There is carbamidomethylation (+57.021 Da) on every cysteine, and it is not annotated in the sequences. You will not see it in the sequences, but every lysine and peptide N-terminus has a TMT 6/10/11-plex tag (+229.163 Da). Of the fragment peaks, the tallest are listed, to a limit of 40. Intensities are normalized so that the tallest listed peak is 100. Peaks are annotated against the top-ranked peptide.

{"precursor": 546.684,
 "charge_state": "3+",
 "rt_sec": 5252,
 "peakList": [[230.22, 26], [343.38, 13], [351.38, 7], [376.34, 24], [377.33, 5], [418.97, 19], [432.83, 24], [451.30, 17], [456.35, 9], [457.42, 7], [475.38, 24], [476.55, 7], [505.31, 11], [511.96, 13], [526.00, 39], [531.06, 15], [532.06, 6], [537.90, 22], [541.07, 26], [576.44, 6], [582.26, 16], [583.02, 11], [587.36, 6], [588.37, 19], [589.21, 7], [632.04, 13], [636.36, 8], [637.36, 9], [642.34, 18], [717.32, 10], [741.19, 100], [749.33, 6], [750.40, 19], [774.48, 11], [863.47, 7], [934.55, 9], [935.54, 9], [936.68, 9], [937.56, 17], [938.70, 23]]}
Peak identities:
376.34 → y(1) +K
475.38 → y(2) +V
588.37 → y(3) +I
774.48 → y(4) +W
937.56 → y(5) +Y
587.36 → b(1) +K
351.38 → b(2)(2+) +N
432.83 → b(3)(2+) +Y
526.00 → b(4)(2+) +W
582.26 → b(5)(2+) +I
632.04 → b(6)(2+) +V
377.33 → y(1) M+1
476.55 → y(2) M+1
589.21 → y(3) M+1
Assignment: KNYWIVK (near certain)
Formula: C71[13C]12H131N14[15N]3O16; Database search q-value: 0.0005; Peptide ends: one end was not made by the enzyme

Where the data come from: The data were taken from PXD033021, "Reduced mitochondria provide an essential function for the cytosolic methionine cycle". The sample was prepared from Paratrimastix pyriformis. Sample conditions: material: cells; tmt channels: differential centrifugation subcellular fractions (LOPIT). The peptides come from proteins digested with trypsin. Spectra from Orbitrap Fusion, fragmentation method CID. Fragment tolerance: 0.5 m/z.